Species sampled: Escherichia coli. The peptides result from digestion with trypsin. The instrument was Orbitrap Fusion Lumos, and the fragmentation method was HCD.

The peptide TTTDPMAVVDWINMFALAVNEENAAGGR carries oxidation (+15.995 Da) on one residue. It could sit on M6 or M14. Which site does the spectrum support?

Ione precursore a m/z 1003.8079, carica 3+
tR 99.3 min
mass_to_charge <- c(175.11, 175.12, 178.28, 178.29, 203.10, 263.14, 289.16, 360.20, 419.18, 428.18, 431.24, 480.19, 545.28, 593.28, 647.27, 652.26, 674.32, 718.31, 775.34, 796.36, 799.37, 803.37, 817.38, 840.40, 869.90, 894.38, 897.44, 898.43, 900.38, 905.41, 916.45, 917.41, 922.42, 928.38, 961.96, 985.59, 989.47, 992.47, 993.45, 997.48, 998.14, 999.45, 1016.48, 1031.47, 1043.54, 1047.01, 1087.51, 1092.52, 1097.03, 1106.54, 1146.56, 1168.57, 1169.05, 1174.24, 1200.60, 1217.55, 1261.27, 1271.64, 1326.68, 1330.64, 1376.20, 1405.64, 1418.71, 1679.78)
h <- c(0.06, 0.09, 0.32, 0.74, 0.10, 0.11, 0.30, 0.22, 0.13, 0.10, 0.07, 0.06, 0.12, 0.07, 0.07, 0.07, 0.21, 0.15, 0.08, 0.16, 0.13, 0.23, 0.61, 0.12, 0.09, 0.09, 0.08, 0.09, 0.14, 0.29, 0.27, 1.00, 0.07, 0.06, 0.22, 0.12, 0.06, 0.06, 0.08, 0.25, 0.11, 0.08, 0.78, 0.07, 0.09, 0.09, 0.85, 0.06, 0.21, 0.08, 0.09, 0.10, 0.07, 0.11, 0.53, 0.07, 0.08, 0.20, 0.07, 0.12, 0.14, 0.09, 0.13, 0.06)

The modification must be on M14, not on M6, to fit b8 at 817.38, b9 at 916.45 and y20^2 at 1097.03. TTTDPMAVVDWINM(+15.99)FALAVNEENAAGGR, modified at M14.

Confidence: secure, 99%
Peaks accounted for: {"a2": 175.11, "y1": 175.12, "b2": 203.10, "y3": 289.16, "y4": 360.20, "b4": 419.18, "y5": 431.24, "internal NM(+15.99)FA": 480.19, "y6": 545.28, "b6": 647.27, "y7": 674.32, "b7": 718.31, "b8-18": 799.37, "y8": 803.37, "b8": 817.38, "y16^2": 840.40, "b9-18": 898.43, "y9-17": 900.38, "b9": 916.45, "y9": 917.41, "y10-17": 999.45, "y10": 1016.48, "b10": 1031.47, "y11": 1087.51, "y20^2": 1097.03, "y21^2": 1146.56, "y12": 1200.60, "b11": 1217.55, "y13": 1271.64, "b12": 1330.64, "y14": 1418.71, "y16": 1679.78}